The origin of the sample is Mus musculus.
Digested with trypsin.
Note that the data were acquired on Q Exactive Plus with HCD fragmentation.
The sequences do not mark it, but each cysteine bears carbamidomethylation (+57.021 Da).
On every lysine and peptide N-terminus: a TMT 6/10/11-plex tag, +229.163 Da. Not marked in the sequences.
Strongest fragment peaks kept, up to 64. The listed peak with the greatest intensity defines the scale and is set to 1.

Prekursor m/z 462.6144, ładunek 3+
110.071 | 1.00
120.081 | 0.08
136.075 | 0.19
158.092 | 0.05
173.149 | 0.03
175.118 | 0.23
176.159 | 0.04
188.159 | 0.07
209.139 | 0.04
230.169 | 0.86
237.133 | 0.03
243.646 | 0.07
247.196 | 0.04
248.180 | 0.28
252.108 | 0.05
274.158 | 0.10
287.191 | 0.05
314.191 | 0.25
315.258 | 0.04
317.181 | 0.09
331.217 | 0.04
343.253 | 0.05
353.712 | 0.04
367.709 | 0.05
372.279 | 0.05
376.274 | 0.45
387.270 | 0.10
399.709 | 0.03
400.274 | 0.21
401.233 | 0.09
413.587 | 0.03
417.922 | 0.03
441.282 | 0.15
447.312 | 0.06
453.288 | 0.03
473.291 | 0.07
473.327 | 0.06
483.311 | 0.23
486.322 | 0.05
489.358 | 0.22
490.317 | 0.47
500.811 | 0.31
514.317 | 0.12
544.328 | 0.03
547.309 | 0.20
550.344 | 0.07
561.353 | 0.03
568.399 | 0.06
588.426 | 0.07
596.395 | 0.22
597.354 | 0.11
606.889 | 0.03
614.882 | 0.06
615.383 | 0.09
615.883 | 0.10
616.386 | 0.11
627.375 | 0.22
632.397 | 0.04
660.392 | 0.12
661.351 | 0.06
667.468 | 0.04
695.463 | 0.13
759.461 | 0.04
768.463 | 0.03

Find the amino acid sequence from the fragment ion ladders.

A neutral mass of 1384.821 Da follows from the precursor at m/z 462.6144 with charge 3+.

y series from the C-terminal end, starting value H2O + H+ (19.018):
y1 376.274: +357.256 = K(+229.16)
y2 490.317: +114.043 = N
y3 627.375: +137.058 = H
The last y ion falls 758.45 short of MH+, which corresponds to a stretch that the mass alone does not identify

Start at 1.007 (a proton) and follow the b series from the N-terminus:
b1 287.191: +286.184 = G with the terminal +229.16
b2 400.274: +113.083 = L/I
b3 547.309: +147.035 = M(+15.99)
b4 660.392: +113.083 = L/I
b5 759.461: +99.069 = V
From the final b ion to the whole peptide (MH+ minus water): 608.36 = a stretch that the mass alone does not identify

Match: GLM(ox)LVHNK, calculated mass 1384.827 Da. These steps cannot tell L from I.

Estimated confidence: high
Fragment annotation: 376.274 = y1, 490.317 = y2, 627.375 = y3, 314.191 = y3(2+), 287.191 = b1, 400.274 = b2, 547.309 = b3, 660.392 = b4, 759.461 = b5, 473.291 = y2-NH3, 483.311 = b3-CH4SO, 596.395 = b4-CH4SO, 695.463 = b5-CH4SO, 372.279 = a2, 632.397 = a4, 441.282 = precursor-CH4SO(3+), 110.071 = H immonium, 230.169 = whole tag